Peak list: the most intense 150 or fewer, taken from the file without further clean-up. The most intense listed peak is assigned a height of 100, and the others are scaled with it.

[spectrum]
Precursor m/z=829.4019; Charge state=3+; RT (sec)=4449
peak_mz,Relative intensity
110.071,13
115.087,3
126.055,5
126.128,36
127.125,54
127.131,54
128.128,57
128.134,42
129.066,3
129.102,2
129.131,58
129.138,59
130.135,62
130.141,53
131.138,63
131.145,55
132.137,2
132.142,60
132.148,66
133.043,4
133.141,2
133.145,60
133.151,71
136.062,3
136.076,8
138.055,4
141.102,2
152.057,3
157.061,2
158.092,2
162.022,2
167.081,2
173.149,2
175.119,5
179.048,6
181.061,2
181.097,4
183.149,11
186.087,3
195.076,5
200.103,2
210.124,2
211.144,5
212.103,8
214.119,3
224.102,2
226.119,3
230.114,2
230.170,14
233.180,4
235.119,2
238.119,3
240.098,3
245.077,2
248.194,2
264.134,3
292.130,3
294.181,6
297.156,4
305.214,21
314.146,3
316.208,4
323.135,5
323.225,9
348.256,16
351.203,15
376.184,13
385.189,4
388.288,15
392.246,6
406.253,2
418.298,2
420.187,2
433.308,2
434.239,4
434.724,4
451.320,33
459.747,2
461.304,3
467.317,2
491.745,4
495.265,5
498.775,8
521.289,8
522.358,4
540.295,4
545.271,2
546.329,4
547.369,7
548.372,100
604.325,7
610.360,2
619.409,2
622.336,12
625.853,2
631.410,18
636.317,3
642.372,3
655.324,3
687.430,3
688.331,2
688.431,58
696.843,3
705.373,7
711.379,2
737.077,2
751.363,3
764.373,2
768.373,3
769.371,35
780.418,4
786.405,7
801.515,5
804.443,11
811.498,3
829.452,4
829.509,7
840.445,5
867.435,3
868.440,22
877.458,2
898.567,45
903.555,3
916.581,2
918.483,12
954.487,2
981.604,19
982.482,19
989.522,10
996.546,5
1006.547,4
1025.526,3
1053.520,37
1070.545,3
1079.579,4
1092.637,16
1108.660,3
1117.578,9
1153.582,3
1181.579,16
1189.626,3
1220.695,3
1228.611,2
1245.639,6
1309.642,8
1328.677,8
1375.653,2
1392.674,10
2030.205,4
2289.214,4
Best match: [TMTpro]-SETM[Oxidation]VNAQQT[Phospho]PLGT[Phospho]PK[TMTpro] (confidence 99%)
Theoretical neutral mass: 2485.1822 Da | Intensity explained: 79% | Cleavages seen: 13 of 15 | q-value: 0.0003 | Source protein: Paralemmin-1 (Palm, Q920Q0) | Protein positions: 132-147 | Residues whose order the peaks leave open: P11-L12, G13-T14
Ions assigned: 451.320: y1; 548.372: y2; 786.405: y4; 996.546: y6; 498.775: y6²⁺; 392.246: b1; 521.289: b2; 622.336: b3; 769.371: b4; 868.440: b5; 982.482: b6; 1053.520: b7; 1181.579: b8; 1309.642: b9; 433.308: y1-H2O; 631.410: y3-H3PO4; 711.379: y3-H2O; 316.208: y3-H3PO4²⁺; 688.431: y4-H3PO4; 801.515: y5-H3PO4; 898.567: y6-H3PO4; 1079.579: y7-H3PO4; 540.295: y7-H3PO4²⁺; 604.325: b3-H2O; 705.373: b4-CH4SO; 751.363: b4-H2O; 804.443: b5-CH4SO; 918.483: b6-CH4SO; 989.522: b7-CH4SO; 1117.578: b8-CH4SO; 1245.639: b9-CH4SO; 1392.674: b10-H3PO4; 840.445: a5; 954.487: a6; 1025.526: a7; 1153.582: a8; 158.092: int(NA-CO); 183.149: int(PL-CO); 186.087: int(NA); 200.103: int(AQ); 211.144: int(PL); 214.119: int(VN); 314.146: int(NAQ); 305.214: whole tag; 126.128: reporter ion; 127.125: reporter ion; 127.131: reporter ion; 128.128: reporter ion; 128.134: reporter ion; 129.131: reporter ion; 129.138: reporter ion; 130.135: reporter ion; 130.141: reporter ion; 131.138: reporter ion; 131.145: reporter ion; 132.137: reporter ion; 132.142: reporter ion; 132.148: reporter ion; 133.141: reporter ion; 133.145: reporter ion; 133.151: reporter ion

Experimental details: Source species: Rattus norvegicus. Sample conditions: material: hippocampus; time: aged (70 weeks old at start); extract: phosphopeptide enrichment; tmt mix: ethanol gavage and water gavage rats; fraction: 5. The digest was prepared with trypsin. Data acquired on Q Exactive HF.